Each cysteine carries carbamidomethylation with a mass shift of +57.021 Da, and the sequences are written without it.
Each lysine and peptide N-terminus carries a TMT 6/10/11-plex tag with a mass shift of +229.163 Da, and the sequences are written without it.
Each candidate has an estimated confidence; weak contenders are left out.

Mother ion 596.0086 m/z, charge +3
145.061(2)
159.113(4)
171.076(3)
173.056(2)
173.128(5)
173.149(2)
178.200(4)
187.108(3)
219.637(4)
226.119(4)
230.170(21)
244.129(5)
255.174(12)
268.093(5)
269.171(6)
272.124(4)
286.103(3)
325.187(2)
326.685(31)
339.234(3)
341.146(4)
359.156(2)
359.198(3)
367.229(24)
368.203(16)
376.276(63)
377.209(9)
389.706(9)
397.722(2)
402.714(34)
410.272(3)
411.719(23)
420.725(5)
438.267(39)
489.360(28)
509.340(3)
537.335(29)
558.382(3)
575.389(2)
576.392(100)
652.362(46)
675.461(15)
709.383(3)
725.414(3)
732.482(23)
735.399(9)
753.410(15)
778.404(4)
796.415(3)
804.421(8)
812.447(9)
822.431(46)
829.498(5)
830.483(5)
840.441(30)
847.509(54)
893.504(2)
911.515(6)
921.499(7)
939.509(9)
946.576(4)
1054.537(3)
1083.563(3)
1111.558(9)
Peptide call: HAVDTSVN[Deamidated]GVSIK
Certainty: 99%
Also possible: none close
Modified residues: deamidation on N8
Calculated mass: 1785.0038 Da
Precursor error: +0.1 ppm
Share of listed intensity explained: 87%
Bonds covered: 12 of 12
Protein: Inter-alpha-trypsin inhibitor heavy chain H1 (Itih1, Q61702)
Location: 39-51
Organism: Mus musculus
Neutral mass: 1785.004 Da
Annotation:
  376.276 y_1
  489.360 y_2
  576.392 y_3
  675.461 y_4
  732.482 y_5
  847.509 y_6
  946.576 y_7
  367.229 b_1
  438.267 b_2
  219.637 b_2++
  537.335 b_3
  269.171 b_3++
  652.362 b_4
  326.685 b_4++
  753.410 b_5
  377.209 b_5++
  840.441 b_6
  420.725 b_6++
  939.509 b_7
  1054.537 b_8
  1111.558 b_9
  558.382 y_3-H2O
  829.498 y_6-H2O
  830.483 y_6-NH3
  735.399 b_5-H2O
  368.203 b_5-H2O++
  822.431 b_6-H2O
  411.719 b_6-H2O++
  921.499 b_7-H2O
  339.234 a_1
  410.272 a_2
  509.340 a_3
  725.414 a_5
  812.447 a_6
  911.515 a_7
  1083.563 a_9
  893.504 parent++
  145.061 int. N[Deamidated]G-CO
  159.113 int. SV-CO
  173.056 int. N[Deamidated]G
  187.108 int. SV
  226.119 int. GVS-H2O
  244.129 int. GVS
  272.124 int. VN[Deamidated]G
  359.156 int. SVN[Deamidated]G
  230.170 whole tag

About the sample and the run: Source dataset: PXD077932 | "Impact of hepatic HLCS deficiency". Organism of origin: Mus musculus. Sample details: run type: fraction series; material: liver; genotype: Hlcs floxed; time: 24 h fasted; tmt mix: eGFP-injected control and iCre-injected Hlcs liver knockout; fraction: 13. Enzyme used for proteolysis: trypsin. The fragmentation method was HCD, and the measurements were made on Orbitrap Fusion Lumos.